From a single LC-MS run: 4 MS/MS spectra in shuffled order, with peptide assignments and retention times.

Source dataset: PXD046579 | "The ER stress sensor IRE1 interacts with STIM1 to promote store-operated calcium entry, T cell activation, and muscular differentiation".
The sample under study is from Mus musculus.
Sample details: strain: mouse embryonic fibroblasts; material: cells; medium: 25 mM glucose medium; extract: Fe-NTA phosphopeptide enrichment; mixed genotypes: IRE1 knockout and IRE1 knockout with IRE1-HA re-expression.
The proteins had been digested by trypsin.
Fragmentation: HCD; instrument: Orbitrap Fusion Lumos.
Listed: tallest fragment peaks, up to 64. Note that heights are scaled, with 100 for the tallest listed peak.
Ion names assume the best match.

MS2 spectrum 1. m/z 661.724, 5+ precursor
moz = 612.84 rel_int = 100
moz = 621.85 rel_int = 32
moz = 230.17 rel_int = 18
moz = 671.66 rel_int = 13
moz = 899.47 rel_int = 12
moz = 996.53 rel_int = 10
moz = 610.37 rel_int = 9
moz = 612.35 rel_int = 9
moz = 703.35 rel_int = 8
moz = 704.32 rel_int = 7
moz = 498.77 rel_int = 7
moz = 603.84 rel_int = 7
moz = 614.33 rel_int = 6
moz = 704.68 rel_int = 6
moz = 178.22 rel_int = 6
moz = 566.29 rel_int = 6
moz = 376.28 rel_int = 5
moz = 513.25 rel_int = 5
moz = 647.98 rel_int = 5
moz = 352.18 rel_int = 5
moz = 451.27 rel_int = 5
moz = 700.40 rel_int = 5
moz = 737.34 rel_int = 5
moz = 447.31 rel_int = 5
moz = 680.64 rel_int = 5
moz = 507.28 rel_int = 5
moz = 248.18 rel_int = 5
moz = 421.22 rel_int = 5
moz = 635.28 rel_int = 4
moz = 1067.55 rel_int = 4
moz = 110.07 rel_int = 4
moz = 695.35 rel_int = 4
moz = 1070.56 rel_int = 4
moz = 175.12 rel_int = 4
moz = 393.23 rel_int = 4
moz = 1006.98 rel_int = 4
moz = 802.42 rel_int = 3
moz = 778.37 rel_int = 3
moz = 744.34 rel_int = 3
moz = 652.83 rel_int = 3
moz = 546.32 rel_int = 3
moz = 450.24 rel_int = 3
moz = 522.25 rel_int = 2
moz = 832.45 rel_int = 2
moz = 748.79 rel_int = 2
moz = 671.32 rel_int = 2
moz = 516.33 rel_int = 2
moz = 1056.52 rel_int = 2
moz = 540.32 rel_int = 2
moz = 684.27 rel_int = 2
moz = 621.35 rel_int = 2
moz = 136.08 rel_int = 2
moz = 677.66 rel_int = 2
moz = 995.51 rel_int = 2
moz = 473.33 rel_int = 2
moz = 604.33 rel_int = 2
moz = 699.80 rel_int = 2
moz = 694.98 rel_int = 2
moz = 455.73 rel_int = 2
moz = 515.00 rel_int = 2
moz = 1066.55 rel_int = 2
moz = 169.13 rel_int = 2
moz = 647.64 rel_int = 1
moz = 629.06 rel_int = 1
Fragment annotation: 175.12 is y1, 451.27 is y3, 566.29 is y4, 703.35 is y5, 352.18 is y5^2, 802.42 is y6, 899.47 is y7, 450.24 is y7^2, 996.53 is y8, 498.77 is y8^2, 421.22 is b5^2, 684.27 is b9^2, 748.79 is b10^2, 680.64 is b13^3, 704.32 is b14^3, 737.34 is b15^3, 455.73 is b6-H3PO4^2, 513.25 is b7-H3PO4^2, 635.28 is b9-H3PO4^2, 699.80 is b10-H3PO4^2, 1006.98 is b14-H3PO4^2, 1056.52 is b15-H3PO4^2, 110.07 is imm H, 136.08 is imm Y, 230.17 is tag ion
Peptide: [+229.1629]-RPNEDS[+79.9663]DEDEEK[+229.1629]GAVVPPVHDIYR, probability 99%
Recorded at 117.1 min

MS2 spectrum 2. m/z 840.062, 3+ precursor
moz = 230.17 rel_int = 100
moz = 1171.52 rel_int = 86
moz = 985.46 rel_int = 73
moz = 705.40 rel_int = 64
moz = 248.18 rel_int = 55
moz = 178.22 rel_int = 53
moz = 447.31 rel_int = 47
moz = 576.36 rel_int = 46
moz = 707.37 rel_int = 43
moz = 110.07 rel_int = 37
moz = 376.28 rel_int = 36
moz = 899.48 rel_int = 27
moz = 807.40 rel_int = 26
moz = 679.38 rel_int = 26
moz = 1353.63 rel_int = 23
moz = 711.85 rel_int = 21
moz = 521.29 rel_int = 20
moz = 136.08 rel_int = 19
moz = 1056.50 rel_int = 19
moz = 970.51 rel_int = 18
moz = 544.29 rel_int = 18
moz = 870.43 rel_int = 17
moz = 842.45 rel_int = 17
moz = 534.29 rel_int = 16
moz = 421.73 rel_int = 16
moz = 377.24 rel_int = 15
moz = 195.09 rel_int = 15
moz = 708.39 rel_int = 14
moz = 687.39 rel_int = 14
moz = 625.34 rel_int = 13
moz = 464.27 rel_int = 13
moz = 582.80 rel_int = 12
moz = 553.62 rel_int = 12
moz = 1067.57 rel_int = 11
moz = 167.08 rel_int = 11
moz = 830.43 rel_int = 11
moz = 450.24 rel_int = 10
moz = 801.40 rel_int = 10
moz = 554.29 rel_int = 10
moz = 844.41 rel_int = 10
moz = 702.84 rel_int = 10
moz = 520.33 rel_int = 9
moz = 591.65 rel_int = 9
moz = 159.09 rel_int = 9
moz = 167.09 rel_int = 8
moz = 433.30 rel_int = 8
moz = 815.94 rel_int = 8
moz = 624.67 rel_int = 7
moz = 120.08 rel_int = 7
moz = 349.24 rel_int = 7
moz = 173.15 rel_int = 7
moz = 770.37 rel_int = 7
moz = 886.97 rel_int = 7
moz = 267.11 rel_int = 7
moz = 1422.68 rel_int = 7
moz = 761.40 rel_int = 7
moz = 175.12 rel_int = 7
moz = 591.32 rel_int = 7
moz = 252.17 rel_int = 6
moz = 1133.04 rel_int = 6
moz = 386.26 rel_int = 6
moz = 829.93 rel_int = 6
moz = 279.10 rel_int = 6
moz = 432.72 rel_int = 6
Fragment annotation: 376.28 is y1, 447.31 is y2, 576.36 is y3, 705.40 is y4, 842.45 is y5, 421.73 is y5^2, 899.48 is y6, 450.24 is y6^2, 970.51 is y7, 1067.57 is y8, 534.29 is y8^2, 377.24 is b1, 464.27 is b2, 521.29 is b3, 707.37 is b4, 870.43 is b5, 985.46 is b6, 1056.50 is b7, 1171.52 is b8, 687.39 is y4-H2O, 625.34 is y10-H3PO4^2, 1353.63 is b10-H3PO4, 349.24 is a1, 679.38 is a4, 807.40 is prec-H3PO4^3, 167.09 is GH-CO internal, 195.09 is GH internal, 267.11 is HE internal, 279.10 is YD internal, 110.07 is imm H, 120.08 is imm F, 136.08 is imm Y, 159.09 is imm W, 230.17 is tag ion
Peptide: [+229.1629]-FSGWYDADLS[+79.9663]PAGHEEAK[+229.1629], probability 99%
Recorded at 168.2 min

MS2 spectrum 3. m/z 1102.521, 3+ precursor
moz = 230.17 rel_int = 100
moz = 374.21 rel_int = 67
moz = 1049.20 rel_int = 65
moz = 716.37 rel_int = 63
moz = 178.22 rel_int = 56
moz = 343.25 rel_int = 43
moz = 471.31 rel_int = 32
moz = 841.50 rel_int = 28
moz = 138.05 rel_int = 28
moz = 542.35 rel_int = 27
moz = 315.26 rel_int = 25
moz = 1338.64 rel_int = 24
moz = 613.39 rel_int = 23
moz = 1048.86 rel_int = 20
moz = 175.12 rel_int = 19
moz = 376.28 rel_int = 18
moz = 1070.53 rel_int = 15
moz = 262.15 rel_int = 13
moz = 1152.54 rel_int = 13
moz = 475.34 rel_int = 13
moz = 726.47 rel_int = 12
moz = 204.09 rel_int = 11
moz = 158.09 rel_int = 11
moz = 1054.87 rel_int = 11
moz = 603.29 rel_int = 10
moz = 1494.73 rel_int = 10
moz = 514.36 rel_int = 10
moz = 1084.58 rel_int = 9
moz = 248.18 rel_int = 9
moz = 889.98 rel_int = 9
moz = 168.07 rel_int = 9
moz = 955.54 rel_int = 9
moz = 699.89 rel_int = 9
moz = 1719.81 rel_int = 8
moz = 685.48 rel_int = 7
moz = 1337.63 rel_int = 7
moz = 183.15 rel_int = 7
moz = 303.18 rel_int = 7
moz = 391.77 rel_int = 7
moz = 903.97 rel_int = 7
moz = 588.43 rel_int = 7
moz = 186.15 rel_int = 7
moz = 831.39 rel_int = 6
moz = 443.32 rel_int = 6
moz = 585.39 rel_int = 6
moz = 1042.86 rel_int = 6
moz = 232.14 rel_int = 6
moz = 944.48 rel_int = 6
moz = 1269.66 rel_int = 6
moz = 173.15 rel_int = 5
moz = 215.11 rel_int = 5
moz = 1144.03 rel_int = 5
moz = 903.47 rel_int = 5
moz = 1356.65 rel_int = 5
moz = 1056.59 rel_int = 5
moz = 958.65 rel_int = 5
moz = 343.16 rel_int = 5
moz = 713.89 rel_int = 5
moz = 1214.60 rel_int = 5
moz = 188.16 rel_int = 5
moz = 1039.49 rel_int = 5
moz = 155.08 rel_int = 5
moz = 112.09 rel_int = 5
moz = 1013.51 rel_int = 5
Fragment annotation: 175.12 is y1, 232.14 is y2, 303.18 is y3, 374.21 is y4, 603.29 is y7, 716.37 is y8, 831.39 is y9, 944.48 is y10, 343.25 is b1, 471.31 is b2, 542.35 is b3, 613.39 is b4, 726.47 is b5, 841.50 is b6, 955.54 is b7, 1084.58 is b8, 1269.66 is b11, 158.09 is y1-NH3, 215.11 is y2-NH3, 1013.51 is y11-H3PO4, 1070.53 is y12-H3PO4, 1338.64 is y15-H3PO4, 315.26 is a1, 443.32 is a2, 514.36 is a3, 585.39 is a4, 1056.59 is a8, 155.08 is PG internal, 343.16 is LDN internal, 112.09 is imm R-NH3, 230.17 is tag ion
Peptide: [+229.1629]-LQAALDNEAGGRPAM[+15.9949]EPGNGS[+79.9663]LDLGGDAAGR, probability 99%
Recorded at 145.0 min

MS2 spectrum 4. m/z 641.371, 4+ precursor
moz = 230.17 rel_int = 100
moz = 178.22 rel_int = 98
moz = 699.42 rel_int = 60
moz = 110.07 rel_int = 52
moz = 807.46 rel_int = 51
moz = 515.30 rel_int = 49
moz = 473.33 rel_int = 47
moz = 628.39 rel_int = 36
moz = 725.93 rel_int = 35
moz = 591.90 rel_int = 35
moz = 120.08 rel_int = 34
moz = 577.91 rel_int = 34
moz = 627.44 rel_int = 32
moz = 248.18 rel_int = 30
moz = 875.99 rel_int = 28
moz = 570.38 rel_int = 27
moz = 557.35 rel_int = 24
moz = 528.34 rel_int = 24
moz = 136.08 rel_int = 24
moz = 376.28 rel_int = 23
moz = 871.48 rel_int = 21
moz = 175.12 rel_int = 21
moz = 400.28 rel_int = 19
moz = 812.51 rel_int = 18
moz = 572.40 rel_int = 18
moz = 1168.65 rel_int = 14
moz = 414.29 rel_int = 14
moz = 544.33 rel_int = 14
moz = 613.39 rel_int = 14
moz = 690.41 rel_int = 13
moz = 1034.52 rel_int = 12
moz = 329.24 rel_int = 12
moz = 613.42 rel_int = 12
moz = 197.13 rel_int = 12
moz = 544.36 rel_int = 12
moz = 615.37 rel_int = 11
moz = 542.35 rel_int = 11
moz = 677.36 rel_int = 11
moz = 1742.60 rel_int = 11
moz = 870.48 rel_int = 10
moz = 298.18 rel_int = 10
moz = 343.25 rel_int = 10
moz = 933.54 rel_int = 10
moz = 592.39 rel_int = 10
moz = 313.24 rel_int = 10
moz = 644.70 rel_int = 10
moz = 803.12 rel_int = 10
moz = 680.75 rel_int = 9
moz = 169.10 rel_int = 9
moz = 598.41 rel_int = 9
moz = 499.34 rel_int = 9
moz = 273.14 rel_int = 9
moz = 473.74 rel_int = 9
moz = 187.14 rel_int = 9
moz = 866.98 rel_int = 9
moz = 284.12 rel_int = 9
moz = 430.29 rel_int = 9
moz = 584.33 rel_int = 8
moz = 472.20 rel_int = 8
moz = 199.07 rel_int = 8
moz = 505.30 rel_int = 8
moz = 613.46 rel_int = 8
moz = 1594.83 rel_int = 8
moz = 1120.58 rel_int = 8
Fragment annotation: 175.12 is y1, 690.41 is y9^2, 725.93 is y10^2, 807.46 is y11^2, 875.99 is y12^2, 584.33 is y12^3, 329.24 is b1, 400.28 is b2, 515.30 is b3, 628.39 is b4, 699.42 is b5, 812.51 is b6, 644.70 is b13^3, 110.07 is imm H, 136.08 is imm Y, 230.17 is tag ion
Peptide: [+229.1629]-VADIALHYANK[+229.1629]YNIMLVR, probability 99%
Recorded at 182.0 min